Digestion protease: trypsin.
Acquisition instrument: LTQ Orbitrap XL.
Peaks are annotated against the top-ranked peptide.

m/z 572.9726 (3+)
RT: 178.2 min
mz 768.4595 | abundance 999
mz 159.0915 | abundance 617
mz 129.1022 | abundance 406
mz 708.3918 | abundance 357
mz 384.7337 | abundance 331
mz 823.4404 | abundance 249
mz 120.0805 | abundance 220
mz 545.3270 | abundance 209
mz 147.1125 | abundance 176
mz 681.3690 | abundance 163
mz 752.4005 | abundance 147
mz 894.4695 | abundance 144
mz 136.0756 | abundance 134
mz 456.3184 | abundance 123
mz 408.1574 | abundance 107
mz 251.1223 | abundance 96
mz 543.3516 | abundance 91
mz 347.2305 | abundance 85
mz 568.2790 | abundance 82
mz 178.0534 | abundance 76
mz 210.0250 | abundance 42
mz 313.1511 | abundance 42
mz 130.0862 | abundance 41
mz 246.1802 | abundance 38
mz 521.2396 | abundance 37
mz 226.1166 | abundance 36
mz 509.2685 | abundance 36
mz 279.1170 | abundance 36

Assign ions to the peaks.
y1-H2O: 129.1022
y1-NH3: 130.0862
immonium Y: 136.0756
y1: 147.1125
immonium W: 159.0915
int(QP): 226.1166
y2: 246.1802
y5: 545.3270
b5: 568.2790
b6: 681.3690
y6: 708.3918
b7: 752.4005
b8: 823.4404
y7: 894.4695

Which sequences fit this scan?
ERQPGLAAWYAEVVK, probability 99%

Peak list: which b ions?
b5, b6, b7 and b8.

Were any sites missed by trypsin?
Uncut after R2; total 1.